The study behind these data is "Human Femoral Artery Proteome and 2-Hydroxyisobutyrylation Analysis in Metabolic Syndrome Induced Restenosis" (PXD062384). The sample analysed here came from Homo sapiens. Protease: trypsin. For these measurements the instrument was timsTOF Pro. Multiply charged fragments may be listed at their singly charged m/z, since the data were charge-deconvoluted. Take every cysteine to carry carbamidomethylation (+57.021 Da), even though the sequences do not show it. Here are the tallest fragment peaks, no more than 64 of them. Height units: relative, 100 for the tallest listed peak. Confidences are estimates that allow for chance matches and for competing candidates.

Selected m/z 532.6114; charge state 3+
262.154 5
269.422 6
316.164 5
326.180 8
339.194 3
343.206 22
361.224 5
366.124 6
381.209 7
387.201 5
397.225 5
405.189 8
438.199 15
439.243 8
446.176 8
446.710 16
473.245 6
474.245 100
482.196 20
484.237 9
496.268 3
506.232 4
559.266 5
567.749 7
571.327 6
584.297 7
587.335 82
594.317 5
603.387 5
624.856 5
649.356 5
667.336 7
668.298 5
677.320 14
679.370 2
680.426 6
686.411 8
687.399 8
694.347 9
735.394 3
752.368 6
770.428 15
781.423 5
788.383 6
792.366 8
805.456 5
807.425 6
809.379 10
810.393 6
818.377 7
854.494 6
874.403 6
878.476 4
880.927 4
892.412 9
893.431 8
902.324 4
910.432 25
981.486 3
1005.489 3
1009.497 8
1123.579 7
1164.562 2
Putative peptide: QDHTIVDTVLMAPR (high)
Modifications: none
Formula: C68H114N20O22S
Monoisotopic mass: 1594.8137 Da
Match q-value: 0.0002
Protein's organism: Homo sapiens
Neutral mass: 1594.812 Da
Explained peaks: {"y3": 343.206, "y4": 474.245, "y5": 587.335, "y6": 686.411, "b4": 482.196, "b6": 694.347, "b7": 809.379, "b7++": 405.189, "b8": 910.432, "b9": 1009.497, "y3-NH3": 326.180, "y7-NH3": 770.428, "b6-NH3": 677.320, "b7-NH3": 792.366, "b8-H2O": 892.412, "b8-H2O++": 446.710}